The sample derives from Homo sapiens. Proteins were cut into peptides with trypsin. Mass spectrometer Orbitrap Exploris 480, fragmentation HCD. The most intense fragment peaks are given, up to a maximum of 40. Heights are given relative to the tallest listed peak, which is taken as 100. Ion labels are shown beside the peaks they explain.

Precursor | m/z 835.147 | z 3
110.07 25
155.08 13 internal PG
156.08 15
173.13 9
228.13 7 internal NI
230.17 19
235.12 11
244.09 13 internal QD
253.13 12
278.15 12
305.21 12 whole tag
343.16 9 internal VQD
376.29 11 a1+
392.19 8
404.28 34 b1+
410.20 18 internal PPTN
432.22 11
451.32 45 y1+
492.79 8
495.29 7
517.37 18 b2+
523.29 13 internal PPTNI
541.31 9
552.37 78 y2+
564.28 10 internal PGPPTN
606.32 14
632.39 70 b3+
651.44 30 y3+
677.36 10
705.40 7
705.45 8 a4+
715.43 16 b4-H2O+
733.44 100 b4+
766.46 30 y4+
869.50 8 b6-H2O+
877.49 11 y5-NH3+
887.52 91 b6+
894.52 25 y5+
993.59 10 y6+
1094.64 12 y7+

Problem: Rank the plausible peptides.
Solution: [+304.2071]-VLDTPGPPTNITVQDVTK[+304.2071], probability 99%

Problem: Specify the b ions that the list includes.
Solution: b1, b2, b3, b4 and b6.